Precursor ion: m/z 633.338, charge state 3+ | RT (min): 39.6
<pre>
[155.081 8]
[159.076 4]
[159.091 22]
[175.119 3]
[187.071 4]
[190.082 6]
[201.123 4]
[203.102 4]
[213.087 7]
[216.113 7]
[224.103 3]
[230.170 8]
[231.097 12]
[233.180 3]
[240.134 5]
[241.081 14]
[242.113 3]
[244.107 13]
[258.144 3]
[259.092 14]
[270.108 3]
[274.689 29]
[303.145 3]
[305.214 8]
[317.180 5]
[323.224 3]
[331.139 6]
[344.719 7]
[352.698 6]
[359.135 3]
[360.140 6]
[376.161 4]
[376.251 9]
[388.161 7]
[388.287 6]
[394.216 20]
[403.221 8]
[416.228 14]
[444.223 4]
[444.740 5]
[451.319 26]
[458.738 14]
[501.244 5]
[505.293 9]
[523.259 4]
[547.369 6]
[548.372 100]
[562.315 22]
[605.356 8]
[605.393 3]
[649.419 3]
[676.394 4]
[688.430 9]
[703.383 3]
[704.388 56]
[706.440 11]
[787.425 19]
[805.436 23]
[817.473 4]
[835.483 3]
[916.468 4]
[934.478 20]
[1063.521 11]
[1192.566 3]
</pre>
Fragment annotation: y1 451.319, y2 548.372, y2^2 274.689, y3 649.419, y4 706.440, y5 835.483, b1 376.251, b2 505.293, b3 562.315, b5 704.388, b6 805.436, b7 934.478, b8 1063.521, b9 1192.566, y4-H2O 688.430, y4-H2O^2 344.719, y5-H2O 817.473, b6-H2O 787.425, b7-H2O 916.468, a5 676.394, internal GT 159.076, internal EG 187.071, internal TE-CO 203.102, internal TE-H2O 213.087, internal TE 231.097, internal EE-H2O 241.081, internal EE 259.092, internal TEE 360.140, tag ion 305.214
Suggested sequence: (+304.21)-AEGAATEEEGTPK(+304.21) (99%)
Modifications: a TMTpro tag on the N-terminus and a TMTpro tag on K13; Monoisotopic mass: 1896.9926 Da; Intensity explained: 66%; Cleavages seen: 11 of 12; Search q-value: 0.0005; Stretches of unproven order: none

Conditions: Sample from Homo sapiens. Protein digestion was performed with trypsin. Fragment spectra were generated by HCD and measured on Orbitrap Exploris 480.